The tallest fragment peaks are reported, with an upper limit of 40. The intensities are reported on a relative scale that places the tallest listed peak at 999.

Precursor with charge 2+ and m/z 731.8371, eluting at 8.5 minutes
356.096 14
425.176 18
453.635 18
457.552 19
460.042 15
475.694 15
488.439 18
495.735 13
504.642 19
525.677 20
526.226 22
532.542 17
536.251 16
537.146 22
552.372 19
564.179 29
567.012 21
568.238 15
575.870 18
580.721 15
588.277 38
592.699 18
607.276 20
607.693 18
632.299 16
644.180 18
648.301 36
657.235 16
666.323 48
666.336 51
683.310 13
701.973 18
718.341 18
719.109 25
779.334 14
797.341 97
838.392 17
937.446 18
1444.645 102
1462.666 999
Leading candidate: AESHTVGDPNGNHK (90%)
Modified residues: none | Elemental formula: C59H91N21O23 | Calculated mass: 1461.6597 Da | Error: -0.0 ppm | Explained intensity: 66% | Bond coverage: 5 of 13 | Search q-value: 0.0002 | Source protein: Aldehyde dehydrogenase (CCNA_00424, A0A0H3C6U9) | Measured neutral mass: 1461.660 Da | Cleavage: one end was not made by the enzyme | Residues whose order the peaks leave open: A1-S3, G7-D8, P9-K14
Annotated peaks:
356.096 14 unassigned
425.176 18 b4
453.635 18 unassigned
457.552 19 unassigned
460.042 15 unassigned
475.694 15 unassigned
488.439 18 unassigned
495.735 13 unassigned
504.642 19 unassigned
525.677 20 unassigned
526.226 22 b5
532.542 17 unassigned
536.251 16 unassigned
537.146 22 unassigned
552.372 19 unassigned
564.179 29 unassigned
567.012 21 unassigned
568.238 15 unassigned
575.870 18 unassigned
580.721 15 unassigned
588.277 38 y11(2+)
592.699 18 unassigned
607.276 20 b6-H2O
607.693 18 unassigned
632.299 16 unassigned
644.180 18 unassigned
648.301 36 unassigned
657.235 16 unassigned
666.323 48 unassigned
666.336 51 y6
683.310 13 unassigned
701.973 18 unassigned
718.341 18 unassigned
719.109 25 unassigned
779.334 14 b8-H2O
797.341 97 b8
838.392 17 y8
937.446 18 y9
1444.645 102 unassigned
1462.666 999 p

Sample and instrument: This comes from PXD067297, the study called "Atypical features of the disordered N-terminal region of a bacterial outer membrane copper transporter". The sample is from Caulobacter vibrioides NA1000. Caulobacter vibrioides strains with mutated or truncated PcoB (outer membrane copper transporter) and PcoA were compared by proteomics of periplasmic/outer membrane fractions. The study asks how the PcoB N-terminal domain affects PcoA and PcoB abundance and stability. Experimental condition: strain: NA1000; medium: PYE. The protein sample was treated with trypsin for digestion. The measurements were made on timsTOF Pro.